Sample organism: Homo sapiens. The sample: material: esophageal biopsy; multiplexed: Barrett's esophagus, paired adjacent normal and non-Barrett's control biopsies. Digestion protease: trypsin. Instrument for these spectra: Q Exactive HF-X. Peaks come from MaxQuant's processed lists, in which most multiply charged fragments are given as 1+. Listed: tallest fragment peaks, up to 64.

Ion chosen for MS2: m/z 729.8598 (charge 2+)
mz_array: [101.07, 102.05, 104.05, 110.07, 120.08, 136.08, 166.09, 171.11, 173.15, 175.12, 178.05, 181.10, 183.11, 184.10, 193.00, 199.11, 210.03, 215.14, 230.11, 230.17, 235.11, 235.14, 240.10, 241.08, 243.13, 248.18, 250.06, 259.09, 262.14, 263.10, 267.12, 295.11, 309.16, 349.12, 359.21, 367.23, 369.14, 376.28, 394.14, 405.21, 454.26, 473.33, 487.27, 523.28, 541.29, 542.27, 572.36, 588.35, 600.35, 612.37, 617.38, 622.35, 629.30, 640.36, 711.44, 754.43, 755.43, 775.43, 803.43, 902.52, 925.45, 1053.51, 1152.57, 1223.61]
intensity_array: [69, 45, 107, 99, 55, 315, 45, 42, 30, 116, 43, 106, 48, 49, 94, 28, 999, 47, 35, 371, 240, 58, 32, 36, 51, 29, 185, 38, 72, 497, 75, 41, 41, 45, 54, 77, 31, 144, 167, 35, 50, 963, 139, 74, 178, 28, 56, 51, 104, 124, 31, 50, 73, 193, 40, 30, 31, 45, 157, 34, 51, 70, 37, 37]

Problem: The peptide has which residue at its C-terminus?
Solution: Lysine, i.e. K.

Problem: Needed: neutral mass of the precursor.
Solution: 1457.705 Da, i.e. (m/z − 1.00728) × 2.

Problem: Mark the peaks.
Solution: {"473.33": "y2", "263.10": "b2", "230.17": "cleaved tag", "136.08": "Y immonium", "235.11": "a2", "394.14": "b3", "376.28": "y1", "104.05": "M immonium", "101.07": "Q immonium", "120.08": "F immonium", "588.35": "y3", "902.52": "y6"}

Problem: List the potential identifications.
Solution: DFMYVSQDPK[TMT6plex]
Assignment confidence: 99%
Could also be: none